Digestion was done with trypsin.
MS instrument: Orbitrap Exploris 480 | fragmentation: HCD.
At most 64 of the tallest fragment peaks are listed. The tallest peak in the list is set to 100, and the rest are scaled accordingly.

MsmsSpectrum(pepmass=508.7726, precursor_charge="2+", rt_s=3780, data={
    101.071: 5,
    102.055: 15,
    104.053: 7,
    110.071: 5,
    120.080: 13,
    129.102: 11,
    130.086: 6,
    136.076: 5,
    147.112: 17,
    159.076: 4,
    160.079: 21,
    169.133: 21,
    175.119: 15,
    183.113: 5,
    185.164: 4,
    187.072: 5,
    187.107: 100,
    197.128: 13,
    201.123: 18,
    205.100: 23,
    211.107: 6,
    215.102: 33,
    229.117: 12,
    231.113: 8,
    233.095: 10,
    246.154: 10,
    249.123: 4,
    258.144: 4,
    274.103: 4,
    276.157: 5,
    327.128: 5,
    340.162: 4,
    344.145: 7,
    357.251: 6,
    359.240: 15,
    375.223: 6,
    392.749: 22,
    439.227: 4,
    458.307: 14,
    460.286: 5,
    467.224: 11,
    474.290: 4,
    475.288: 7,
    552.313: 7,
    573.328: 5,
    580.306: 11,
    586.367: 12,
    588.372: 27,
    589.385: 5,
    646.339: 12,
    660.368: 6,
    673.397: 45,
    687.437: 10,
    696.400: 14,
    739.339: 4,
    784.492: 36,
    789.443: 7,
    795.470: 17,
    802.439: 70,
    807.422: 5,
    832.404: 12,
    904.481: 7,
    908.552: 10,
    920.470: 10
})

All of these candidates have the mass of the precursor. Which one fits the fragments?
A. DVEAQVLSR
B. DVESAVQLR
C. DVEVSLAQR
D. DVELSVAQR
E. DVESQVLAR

Candidate E: DVESQVLAR.

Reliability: 0.99
Fragment annotation:
101.071	Imm-Q
102.055	Imm-E
175.119	y1
187.107	a2
215.102	b2
246.154	y2
344.145	b3
359.240	y3
458.307	y4
586.367	y5
673.397	y6
802.439	y7
Probably mixed in: ITHDLIGEGDVVEK, charge 3, m/z 508.93; its peaks: y1 147.112, y2 276.157, y3 375.223, b4 467.224, y4 474.290, b5 580.306, y6 646.339, y8 832.404